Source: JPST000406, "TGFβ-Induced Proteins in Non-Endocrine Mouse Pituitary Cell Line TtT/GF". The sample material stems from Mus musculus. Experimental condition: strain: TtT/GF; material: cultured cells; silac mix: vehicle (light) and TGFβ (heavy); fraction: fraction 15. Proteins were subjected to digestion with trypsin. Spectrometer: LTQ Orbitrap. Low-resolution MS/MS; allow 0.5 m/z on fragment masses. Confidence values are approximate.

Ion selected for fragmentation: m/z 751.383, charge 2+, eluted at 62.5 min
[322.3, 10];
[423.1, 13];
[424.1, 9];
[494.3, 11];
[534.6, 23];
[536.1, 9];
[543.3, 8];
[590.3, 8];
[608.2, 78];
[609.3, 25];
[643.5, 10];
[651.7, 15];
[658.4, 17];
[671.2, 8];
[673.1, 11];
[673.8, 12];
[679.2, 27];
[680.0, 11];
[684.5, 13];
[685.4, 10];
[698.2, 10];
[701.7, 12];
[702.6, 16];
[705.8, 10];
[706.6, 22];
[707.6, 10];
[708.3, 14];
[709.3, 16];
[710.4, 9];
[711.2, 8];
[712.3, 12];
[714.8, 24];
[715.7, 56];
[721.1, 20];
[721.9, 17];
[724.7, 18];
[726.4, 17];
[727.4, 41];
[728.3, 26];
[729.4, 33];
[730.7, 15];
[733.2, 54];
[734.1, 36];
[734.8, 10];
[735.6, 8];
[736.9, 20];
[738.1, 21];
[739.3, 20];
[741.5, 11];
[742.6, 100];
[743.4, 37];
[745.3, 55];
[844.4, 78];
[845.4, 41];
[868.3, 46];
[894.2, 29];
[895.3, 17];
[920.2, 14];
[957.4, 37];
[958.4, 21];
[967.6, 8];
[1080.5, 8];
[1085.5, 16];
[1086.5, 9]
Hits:
  VGMEQLVHNATFR (confident)
Molecular formula: C65H104N20O19S | Explained intensity: 35% | Bond coverage: 7 of 12 | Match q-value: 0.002 | Species: Mus musculus
What each peak is: 423.1 -> y3; 494.3 -> y4; 543.3 -> y9^2+; 590.3 -> y5-18; 608.2 -> y5; 609.3 -> y5 13C; 742.6 -> parent-18^2+; 745.3 -> y6; 844.4 -> y7; 845.4 -> y7 13C; 957.4 -> y8; 958.4 -> y8 13C; 1085.5 -> y9; 1086.5 -> y9 13C